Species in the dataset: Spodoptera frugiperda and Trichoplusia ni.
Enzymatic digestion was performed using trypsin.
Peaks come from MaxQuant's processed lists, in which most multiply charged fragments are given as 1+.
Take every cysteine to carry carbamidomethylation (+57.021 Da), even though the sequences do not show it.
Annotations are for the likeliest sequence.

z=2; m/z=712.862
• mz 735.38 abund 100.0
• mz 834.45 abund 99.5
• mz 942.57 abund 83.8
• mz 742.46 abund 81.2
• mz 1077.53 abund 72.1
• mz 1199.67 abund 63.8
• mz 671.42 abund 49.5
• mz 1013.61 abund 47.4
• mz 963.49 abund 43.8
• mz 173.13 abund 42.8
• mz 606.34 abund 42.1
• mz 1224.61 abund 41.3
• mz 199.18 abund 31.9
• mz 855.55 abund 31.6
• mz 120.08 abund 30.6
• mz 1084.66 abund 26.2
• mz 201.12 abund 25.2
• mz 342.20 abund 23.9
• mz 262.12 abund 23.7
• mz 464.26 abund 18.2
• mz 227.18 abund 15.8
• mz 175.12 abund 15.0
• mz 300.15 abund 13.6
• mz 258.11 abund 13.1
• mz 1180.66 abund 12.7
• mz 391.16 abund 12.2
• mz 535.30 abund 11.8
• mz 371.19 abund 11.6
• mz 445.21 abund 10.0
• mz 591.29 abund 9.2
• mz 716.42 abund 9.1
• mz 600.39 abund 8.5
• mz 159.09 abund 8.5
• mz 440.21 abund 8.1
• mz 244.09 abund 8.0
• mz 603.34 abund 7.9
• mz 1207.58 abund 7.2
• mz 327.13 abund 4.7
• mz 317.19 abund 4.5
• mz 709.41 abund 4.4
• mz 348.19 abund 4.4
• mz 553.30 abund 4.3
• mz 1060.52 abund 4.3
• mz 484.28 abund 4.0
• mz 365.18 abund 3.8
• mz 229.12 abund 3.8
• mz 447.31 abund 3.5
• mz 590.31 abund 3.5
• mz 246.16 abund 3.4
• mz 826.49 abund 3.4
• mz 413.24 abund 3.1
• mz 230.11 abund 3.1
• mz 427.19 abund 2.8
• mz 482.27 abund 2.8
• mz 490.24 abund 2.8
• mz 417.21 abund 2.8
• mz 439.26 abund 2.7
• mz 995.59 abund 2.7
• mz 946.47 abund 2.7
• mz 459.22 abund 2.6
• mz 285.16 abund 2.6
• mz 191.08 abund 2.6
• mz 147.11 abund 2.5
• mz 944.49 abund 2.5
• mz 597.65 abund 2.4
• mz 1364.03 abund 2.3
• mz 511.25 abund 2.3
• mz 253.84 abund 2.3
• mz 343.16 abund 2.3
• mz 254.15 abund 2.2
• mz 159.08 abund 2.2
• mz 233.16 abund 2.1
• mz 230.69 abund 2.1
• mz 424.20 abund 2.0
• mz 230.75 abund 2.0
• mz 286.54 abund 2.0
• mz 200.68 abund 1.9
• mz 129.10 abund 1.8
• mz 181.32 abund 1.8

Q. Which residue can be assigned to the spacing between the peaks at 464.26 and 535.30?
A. The residue matching the gap of 71.04 is alanine (A), residue mass 71.04.

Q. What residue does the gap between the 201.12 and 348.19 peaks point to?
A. Spacing 147.07 -> phenylalanine (F), residue mass 147.07.

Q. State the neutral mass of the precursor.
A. 1423.709 Da, obtained as 2 × (m/z − 1.00728).

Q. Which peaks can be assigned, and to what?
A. 175.12 = y1 +R, 246.16 = y2 +A, 317.19 = y3 +A, 464.26 = y4 +F, 535.30 = y5 +A, 606.34 = y6 +A, 735.38 = y7 +E, 834.45 = y8 +V, 963.49 = y9 +E, 1077.53 = y10 +N, 1224.61 = y11 +F, 201.12 = b2 +SL, 348.19 = b3 +F, 591.29 = b5 +NE, 946.47 = y9-NH3, 1060.52 = y10-NH3, 1207.58 = y11-NH3, 445.21 = b4-NH3, 173.13 = a2, 229.12 = internal EV, 244.09 = internal NE, 262.12 = internal FN, 300.15 = internal VEA, 343.16 = internal NEV, 371.19 = internal VEAA, 391.16 = internal FNE, 120.08 = immonium F

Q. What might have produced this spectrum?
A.
1) SLFNEVEAAFAAR [firm, 99%]

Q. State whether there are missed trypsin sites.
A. Zero missed sites.

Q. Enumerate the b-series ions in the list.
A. b2, b3 and b5.

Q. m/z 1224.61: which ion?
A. That's y11 at m/z 1224.61, in other words the last 11 residues (FNEVEAAFAAR), charge 1+.

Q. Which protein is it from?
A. Paired amphipathic helix protein Sin3b (LOC113504319, A0A7E5WQC9, Trichoplusia ni), residues 875 to 887; the same sequence is also encoded elsewhere (other genes: 1).